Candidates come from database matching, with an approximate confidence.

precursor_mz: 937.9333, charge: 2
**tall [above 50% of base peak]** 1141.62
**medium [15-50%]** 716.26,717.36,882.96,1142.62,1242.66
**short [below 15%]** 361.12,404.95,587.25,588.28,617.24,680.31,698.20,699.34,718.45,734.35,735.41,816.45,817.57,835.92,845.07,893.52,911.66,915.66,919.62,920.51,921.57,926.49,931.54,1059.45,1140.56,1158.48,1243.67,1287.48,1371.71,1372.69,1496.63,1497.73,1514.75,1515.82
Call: VSSDDETPIDVENIADR
Reliability: firm
Mods: none
Elemental formula: C76H123N21O34
From protein: DNA-directed RNA polymerase subunit Rpo1N (rpo1N, A0A558GC89)
Location: 915-931
Residues the ladder does not order: V1-S2, S3-D5, P8-I9, N13-I14, A15-R17
Peak assignments: {"y10": 1141.62, "y10 isotope": 1142.62, "y11": 1242.66, "b7-H2O": 716.26, "y6": 717.36, "y7": 816.45, "b7": 734.35, "y11 isotope": 1243.67, "y5": 588.28, "y12": 1371.71, "b10": 1059.45, "b12": 1287.48, "b14": 1514.75, "b11": 1158.48, "b11-H2O": 1140.56, "y7 isotope": 817.57, "y15 2+": 845.07, "b14 isotope": 1515.82, "b7 isotope": 735.41, "y12 isotope": 1372.69, "b14-H2O": 1496.63, "y8": 931.54, "y6 isotope": 718.45, "b9-H2O": 926.49, "y15-H2O 2+": 835.92}

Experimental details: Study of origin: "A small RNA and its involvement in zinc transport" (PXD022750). The specimen is from Haloferax volcanii. Cells lysed by sonication; cytosolic and membrane fractions separated by ultracentrifugation; 20 µg protein by 1D SDS-PAGE, 10 gel slices, in-gel trypsin digestion; C18 nano-LC (EASY-nLC II), 86 min gradient, LTQ Orbitrap Velos Pro, label-free. Recorded for this sample: strain: H66; genotype: wild type; material: cells; extract: cytosolic fraction; medium: Hv-Ca medium with uracil; time: exponential phase (OD650 0.6-0.74). Enzymatic digestion was performed using trypsin. For these measurements the instrument was LTQ Orbitrap Velos and fragmentation was done by CID. Fragments were measured at unit resolution, so match them within 0.5 m/z.